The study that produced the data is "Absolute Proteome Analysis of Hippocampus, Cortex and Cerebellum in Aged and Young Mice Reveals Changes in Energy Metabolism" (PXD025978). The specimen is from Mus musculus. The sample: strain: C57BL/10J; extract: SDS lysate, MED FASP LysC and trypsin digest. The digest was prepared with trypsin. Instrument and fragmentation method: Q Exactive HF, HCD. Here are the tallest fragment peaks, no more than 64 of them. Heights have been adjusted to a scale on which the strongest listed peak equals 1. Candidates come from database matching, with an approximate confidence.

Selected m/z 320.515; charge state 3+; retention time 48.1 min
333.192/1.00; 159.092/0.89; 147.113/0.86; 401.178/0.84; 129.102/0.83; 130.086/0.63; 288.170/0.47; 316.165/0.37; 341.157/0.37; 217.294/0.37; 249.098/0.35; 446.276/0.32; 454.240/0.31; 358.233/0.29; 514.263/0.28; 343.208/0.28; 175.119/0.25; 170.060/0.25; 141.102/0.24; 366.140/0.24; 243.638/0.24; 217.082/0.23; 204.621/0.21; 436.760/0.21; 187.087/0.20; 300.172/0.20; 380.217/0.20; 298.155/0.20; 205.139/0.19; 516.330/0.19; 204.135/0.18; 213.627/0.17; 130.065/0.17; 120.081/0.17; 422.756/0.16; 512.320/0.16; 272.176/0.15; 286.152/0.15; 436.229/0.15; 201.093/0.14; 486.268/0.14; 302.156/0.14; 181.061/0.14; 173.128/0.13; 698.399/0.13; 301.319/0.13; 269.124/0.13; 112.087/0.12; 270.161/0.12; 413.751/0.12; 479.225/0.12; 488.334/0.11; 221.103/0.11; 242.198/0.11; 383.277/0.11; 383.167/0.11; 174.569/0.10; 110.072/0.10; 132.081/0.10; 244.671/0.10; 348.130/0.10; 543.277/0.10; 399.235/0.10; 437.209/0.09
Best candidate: DERILWK
Reliability: 99%
Also possible: -
Mods: none; Chemical formula: C44H70N12O12; Protein: Translocon-associated protein subunit gamma (Ssr3, Q9DCF9); Protein positions: 118-124; Neutral mass: 958.523 Da
Fragment assignments: {"y1+ +K": 147.11, "y2+ +W": 333.19, "y3+ +L": 446.28, "y5++ +RI": 358.23, "y6++ +E": 422.76, "b3+ +DER": 401.18, "b3++": 201.09, "b4+ +I": 514.26, "y1-H2O+": 129.10, "y1-NH3+": 130.09, "y2-NH3+": 316.17, "y6-H2O++": 413.75, "b3-H2O+": 383.17, "a2+": 217.08, "a4+": 486.27, "RIL internal": 383.28, "ERI internal": 399.24, "ERIL internal": 512.32, "Imm-R-NH3": 112.09, "Imm-W": 159.09}